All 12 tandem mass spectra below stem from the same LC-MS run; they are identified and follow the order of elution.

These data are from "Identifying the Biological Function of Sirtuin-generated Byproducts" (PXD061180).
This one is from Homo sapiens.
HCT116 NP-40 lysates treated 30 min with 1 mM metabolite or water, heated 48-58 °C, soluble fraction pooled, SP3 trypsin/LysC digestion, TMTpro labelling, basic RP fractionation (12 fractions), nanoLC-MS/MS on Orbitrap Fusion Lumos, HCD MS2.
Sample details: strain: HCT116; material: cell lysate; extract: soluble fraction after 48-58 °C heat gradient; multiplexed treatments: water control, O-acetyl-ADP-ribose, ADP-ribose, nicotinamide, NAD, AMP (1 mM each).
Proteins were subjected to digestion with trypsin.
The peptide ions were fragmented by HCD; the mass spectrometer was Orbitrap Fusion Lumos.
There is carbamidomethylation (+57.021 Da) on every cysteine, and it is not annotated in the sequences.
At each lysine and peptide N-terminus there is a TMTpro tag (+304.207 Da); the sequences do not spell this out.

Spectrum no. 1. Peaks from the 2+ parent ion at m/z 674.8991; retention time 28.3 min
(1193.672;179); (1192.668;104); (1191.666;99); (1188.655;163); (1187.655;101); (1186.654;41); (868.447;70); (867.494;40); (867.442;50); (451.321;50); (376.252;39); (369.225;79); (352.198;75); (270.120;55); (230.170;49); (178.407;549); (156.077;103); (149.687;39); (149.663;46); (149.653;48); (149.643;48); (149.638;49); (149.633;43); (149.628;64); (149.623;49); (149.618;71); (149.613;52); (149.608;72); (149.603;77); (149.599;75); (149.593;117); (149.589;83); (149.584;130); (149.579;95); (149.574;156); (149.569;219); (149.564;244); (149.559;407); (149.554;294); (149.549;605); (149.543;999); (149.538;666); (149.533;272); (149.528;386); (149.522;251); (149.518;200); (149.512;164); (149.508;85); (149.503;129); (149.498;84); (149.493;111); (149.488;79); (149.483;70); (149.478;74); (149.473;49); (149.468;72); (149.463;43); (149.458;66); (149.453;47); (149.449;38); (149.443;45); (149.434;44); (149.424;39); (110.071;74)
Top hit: AYIQSLPPR
Match confidence: high
Could also be: none
Peak labels: y3 = 369.225, b1 = 376.252, b5 = 867.494, y3-NH3 = 352.198

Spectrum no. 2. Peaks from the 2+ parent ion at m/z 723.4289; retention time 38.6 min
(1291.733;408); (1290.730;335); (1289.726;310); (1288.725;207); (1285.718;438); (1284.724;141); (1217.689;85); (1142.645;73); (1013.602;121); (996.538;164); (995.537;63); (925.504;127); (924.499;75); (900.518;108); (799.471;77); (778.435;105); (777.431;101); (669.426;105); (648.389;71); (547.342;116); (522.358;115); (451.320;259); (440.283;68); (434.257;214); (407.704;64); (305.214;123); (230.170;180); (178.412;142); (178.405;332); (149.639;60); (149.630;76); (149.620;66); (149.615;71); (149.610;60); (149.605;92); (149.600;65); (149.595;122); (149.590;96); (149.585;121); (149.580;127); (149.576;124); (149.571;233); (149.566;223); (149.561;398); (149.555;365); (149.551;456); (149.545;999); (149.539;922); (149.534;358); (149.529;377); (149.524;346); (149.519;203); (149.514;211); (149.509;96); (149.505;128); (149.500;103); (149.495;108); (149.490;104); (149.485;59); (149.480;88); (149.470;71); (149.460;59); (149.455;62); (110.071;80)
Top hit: ELTEFAK
Match confidence: high
Could also be: none
Peak labels: y1 = 451.320, y2 = 522.358, y3 = 669.426, b1 = 434.257, b2 = 547.342, b3 = 648.389, b4 = 777.431, b5 = 924.499, b6 = 995.537, tag ion = 305.214

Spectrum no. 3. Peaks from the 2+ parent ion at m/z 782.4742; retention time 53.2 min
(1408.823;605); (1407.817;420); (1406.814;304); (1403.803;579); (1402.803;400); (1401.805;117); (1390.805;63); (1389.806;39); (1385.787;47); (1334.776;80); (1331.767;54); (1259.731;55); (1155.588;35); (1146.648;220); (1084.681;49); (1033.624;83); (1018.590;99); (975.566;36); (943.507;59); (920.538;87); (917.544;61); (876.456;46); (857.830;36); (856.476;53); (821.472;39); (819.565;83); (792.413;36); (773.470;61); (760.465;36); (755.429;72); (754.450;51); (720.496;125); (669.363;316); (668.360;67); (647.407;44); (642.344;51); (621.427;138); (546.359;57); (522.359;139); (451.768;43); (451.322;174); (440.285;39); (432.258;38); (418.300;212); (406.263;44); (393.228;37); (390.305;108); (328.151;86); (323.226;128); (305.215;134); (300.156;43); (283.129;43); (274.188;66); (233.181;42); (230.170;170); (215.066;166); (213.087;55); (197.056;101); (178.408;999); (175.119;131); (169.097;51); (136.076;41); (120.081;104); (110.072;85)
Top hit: LQTSSVLVSGLR
Match confidence: very high
Could also be: none
Peak labels: y1 = 175.119, y4 = 432.258, y9 = 917.544, y10 = 1018.590, y11 = 1146.648, b1 = 418.300, b2 = 546.359, b3 = 647.407, b5 = 821.472, b6 = 920.538, b7 = 1033.624, b10-NH3 = 1259.731, a1 = 390.305, prec-H2O(2+) = 773.470, tag ion = 305.215

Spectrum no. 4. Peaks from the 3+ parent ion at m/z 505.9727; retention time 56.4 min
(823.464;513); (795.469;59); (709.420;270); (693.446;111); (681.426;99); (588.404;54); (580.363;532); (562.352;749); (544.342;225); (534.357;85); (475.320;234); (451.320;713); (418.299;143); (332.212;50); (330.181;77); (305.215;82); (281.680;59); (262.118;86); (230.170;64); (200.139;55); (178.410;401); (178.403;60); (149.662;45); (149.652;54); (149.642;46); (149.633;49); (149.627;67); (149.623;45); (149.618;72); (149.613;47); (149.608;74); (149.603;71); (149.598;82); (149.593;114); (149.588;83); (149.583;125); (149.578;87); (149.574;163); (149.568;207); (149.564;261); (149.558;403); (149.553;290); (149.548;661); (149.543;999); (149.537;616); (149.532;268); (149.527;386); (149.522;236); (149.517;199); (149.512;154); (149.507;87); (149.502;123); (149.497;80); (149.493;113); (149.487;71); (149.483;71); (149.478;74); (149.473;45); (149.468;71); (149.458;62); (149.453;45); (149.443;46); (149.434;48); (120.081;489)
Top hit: LGSFNLEK
Match confidence: very high
Could also be: none
Peak labels: y1 = 451.320, y2 = 580.363, y3 = 693.446, b1 = 418.299, b2 = 475.320, b3 = 562.352, b4 = 709.420, b5 = 823.464, y2-H2O(2+) = 281.680, b3-H2O = 544.342, a3 = 534.357, a4 = 681.426, a5 = 795.469, immonium F = 120.081, tag ion = 305.215

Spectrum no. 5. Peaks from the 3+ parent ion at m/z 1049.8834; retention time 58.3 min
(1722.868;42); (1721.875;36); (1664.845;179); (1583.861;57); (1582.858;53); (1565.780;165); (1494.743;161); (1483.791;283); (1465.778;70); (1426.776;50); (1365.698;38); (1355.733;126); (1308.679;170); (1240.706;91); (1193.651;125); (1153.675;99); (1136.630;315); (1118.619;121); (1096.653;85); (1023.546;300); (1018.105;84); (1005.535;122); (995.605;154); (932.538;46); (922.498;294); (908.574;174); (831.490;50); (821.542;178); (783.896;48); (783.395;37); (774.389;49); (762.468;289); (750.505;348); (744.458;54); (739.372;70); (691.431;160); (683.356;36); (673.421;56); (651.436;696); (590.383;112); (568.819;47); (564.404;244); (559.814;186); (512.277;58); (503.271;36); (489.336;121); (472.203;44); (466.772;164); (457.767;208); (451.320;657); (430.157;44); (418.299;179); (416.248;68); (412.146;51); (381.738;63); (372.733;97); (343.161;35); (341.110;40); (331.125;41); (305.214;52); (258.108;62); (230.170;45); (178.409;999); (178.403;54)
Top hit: LATTACTLGDGEAVGADSGTSSAVSLK
Match confidence: very high
Could also be: none
Peak labels: y1 = 451.320, y2 = 564.404, y3 = 651.436, y4 = 750.505, y5 = 821.542, y6 = 908.574, y7 = 995.605, y8 = 1096.653, y9 = 1153.675, y10 = 1240.706, y11 = 1355.733, y12 = 1426.776, y13 = 1483.791, y14 = 1582.858, b1 = 418.299, b2 = 489.336, b3 = 590.383, b4 = 691.431, b5 = 762.468, b6 = 922.498, b7 = 1023.546, b8 = 1136.630, b9 = 1193.651, b10 = 1308.679, b11 = 1365.698, b12 = 1494.743, b13 = 1565.780, b14 = 1664.845, b15 = 1721.875, y13-H2O = 1465.778, b4-H2O = 673.421, b5-H2O = 744.458, b7-H2O = 1005.535, b8-H2O = 1118.619, int GEA = 258.108, int GADS = 331.125, int LGDG = 343.161, tag ion = 305.214, y14 isotope = 1583.861, b15 isotope = 1722.868

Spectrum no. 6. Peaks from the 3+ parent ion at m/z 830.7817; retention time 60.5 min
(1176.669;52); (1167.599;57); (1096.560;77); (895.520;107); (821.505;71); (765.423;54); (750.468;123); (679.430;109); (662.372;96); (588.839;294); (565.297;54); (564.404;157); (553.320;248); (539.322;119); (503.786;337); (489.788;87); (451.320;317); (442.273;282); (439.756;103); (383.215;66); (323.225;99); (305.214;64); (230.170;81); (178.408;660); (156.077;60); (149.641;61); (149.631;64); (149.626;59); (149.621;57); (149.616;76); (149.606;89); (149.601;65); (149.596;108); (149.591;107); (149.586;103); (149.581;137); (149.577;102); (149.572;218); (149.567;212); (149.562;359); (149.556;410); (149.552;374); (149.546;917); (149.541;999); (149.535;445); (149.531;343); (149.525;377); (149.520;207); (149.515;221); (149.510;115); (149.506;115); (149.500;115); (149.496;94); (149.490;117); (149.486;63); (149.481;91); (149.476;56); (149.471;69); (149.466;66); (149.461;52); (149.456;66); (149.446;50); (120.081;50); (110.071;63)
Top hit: HPPELQVAFADCAADIK
Match confidence: very high
Could also be: none
Peak labels: y1 = 451.320, y2 = 564.404, y3 = 679.430, y4 = 750.468, y5 = 821.505, y7 = 1096.560, y8 = 1167.599, b1 = 442.273, b2 = 539.322, b4 = 765.423, b4(2+) = 383.215, b5(2+) = 439.756, b6(2+) = 503.786, b7(2+) = 553.320, b8 = 1176.669, b8(2+) = 588.839, b9(2+) = 662.372, int PPELQ = 565.297, immonium H = 110.071, immonium F = 120.081, tag ion = 305.214

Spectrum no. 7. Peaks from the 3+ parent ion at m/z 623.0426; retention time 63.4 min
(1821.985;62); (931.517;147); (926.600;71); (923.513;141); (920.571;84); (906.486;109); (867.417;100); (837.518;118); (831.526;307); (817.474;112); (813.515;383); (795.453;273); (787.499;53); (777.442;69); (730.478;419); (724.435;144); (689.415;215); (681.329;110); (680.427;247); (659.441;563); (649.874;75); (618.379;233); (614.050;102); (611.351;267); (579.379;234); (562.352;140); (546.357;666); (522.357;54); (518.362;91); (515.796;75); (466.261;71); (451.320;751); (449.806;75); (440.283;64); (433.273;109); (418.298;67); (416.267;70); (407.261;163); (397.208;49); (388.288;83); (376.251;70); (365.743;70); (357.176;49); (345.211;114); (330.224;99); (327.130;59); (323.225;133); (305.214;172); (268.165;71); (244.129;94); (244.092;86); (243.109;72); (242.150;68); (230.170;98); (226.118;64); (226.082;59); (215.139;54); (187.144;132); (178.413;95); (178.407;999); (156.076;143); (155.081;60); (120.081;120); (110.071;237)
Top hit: AGLLATLQDTQK
Match confidence: very high
Could also be: none
Peak labels: y1 = 451.320, y2 = 579.379, y3 = 680.427, y4 = 795.453, y5 = 923.513, b1 = 376.251, b2 = 433.273, b3 = 546.357, b4 = 659.441, b5 = 730.478, b6 = 831.526, y2-NH3 = 562.352, y4-H2O = 777.442, y5-NH3 = 906.486, b6-H2O = 813.515, b7-H2O = 926.600, a3 = 518.362, int TL-CO = 187.144, int TL = 215.139, int LQ = 242.150, int QD = 244.092, int LQD = 357.176, tag ion = 305.214

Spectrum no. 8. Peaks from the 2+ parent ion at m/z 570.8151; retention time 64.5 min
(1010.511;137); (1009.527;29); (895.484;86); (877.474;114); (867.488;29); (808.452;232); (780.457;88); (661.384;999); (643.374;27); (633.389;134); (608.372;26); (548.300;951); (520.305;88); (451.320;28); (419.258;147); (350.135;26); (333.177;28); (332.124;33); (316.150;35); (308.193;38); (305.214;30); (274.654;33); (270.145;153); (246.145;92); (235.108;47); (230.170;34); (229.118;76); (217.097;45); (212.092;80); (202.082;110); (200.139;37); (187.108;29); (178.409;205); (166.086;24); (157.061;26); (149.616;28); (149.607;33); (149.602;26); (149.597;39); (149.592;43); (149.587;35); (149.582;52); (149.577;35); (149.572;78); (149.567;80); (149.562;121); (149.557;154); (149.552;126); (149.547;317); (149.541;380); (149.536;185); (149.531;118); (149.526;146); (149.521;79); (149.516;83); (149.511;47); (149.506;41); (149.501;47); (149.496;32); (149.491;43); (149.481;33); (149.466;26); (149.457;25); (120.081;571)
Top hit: NELFSNL
Match confidence: very high
Could also be: none
Peak labels: y2 = 246.145, y3 = 333.177, b1 = 419.258, b2 = 548.300, b3 = 661.384, b4 = 808.452, b5 = 895.484, b6 = 1009.527, y2-NH3 = 229.118, y3-NH3 = 316.150, b3-H2O = 643.374, b5-H2O = 877.474, a2 = 520.305, a3 = 633.389, a4 = 780.457, a5 = 867.488, int SN = 202.082, int FS-H2O = 217.097, int FS = 235.108, immonium F = 120.081, tag ion = 305.214

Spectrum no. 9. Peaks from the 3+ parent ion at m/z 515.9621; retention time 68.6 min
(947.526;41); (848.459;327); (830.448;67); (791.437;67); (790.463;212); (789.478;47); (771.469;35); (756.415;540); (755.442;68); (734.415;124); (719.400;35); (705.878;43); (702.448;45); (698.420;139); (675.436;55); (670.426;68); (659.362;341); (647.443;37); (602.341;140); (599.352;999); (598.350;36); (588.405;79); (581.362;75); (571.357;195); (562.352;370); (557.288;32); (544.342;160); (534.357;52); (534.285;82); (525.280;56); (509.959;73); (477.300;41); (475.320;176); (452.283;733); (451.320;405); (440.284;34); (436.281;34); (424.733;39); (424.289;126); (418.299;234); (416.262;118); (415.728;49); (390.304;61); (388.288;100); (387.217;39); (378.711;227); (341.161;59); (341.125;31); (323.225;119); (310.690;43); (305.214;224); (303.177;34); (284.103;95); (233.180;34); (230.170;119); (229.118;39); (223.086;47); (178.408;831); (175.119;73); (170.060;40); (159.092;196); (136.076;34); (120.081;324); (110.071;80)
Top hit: LGSLDPGWLQR
Match confidence: very high
Could also be: none
Peak labels: y1 = 175.119, y2 = 303.177, y3 = 416.262, y4 = 602.341, y5 = 659.362, y6 = 756.415, y6(2+) = 378.711, b1 = 418.299, b2 = 475.320, b3 = 562.352, b4 = 675.436, b5 = 790.463, b3-H2O = 544.342, a1 = 390.304, a3 = 534.357, a4 = 647.443, prec-H2O(3+) = 509.959, int PGW = 341.161, immonium W = 159.092, tag ion = 305.214

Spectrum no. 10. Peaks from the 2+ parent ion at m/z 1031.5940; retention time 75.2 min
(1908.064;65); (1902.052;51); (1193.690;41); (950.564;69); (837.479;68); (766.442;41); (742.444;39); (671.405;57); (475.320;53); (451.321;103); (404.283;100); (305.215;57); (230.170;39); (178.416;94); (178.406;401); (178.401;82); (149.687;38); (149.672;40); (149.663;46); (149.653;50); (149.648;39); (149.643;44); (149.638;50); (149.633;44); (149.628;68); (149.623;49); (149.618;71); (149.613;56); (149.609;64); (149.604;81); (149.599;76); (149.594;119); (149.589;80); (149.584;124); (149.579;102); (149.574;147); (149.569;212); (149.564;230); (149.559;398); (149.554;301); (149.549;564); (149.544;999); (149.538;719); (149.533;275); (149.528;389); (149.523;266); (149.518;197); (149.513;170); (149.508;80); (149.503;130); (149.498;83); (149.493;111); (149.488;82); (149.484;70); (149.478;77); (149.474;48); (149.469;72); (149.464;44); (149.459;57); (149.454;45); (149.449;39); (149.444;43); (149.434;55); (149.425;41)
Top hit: VAGYAALLEQYQK
Match confidence: high
Could also be: none
Peak labels: y1 = 451.321, y3 = 742.444, b1 = 404.283, b2 = 475.320, b5 = 766.442, b6 = 837.479, b7 = 950.564, tag ion = 305.215

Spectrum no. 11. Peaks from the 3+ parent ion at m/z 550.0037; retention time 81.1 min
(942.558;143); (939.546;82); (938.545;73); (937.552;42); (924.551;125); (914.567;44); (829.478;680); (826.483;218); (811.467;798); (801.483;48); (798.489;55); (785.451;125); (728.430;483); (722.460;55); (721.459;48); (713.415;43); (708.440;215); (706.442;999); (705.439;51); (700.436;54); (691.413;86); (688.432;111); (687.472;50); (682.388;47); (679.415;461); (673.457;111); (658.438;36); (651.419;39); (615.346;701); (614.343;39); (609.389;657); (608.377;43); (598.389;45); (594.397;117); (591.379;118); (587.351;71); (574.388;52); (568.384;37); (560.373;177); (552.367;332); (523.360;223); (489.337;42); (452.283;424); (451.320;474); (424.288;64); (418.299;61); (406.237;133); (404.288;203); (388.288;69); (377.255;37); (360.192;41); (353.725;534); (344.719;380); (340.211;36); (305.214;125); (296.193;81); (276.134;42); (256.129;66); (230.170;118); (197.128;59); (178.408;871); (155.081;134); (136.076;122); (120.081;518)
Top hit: FYLTLPGTK
Match confidence: very high
Could also be: none
Peak labels: y1 = 451.320, y2 = 552.367, y3 = 609.389, y4 = 706.442, y4(2+) = 353.725, b1 = 452.283, b2 = 615.346, b3 = 728.430, b4 = 829.478, b5 = 942.558, y3-H2O = 591.379, y3-H2O(2+) = 296.193, y4-H2O = 688.432, y4-H2O(2+) = 344.719, b4-H2O = 811.467, b5-H2O = 924.551, a1 = 424.288, a2 = 587.351, a3 = 700.436, a4 = 801.483, a5 = 914.567, int PG = 155.081, int PGT = 256.129, immonium F = 120.081, immonium Y = 136.076, tag ion = 305.214

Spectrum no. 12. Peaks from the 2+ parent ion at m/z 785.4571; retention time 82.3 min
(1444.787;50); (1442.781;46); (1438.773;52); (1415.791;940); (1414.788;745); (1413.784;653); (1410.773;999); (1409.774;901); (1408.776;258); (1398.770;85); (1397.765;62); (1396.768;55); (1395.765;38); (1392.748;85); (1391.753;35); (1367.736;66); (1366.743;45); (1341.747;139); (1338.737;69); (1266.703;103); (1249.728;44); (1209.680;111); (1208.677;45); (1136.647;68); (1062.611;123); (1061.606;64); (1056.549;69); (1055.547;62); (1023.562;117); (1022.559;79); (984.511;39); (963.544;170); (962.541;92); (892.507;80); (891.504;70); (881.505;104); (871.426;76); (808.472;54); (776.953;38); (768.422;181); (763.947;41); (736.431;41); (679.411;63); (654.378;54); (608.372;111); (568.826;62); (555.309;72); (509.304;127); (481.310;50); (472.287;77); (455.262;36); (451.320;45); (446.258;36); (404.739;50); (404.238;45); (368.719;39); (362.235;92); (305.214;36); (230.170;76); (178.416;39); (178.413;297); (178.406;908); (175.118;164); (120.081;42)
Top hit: GFVAGATNILFR
Match confidence: high
Could also be: none
Peak labels: y1 = 175.118, y8 = 891.504, y8(2+) = 446.258, y9 = 962.541, y10 = 1061.606, y11 = 1208.677, b1 = 362.235, b2 = 509.304, b3 = 608.372, b4 = 679.411, b5 = 736.431, b8 = 1022.559, a2 = 481.310, immonium F = 120.081, tag ion = 305.214, y8 isotope = 892.507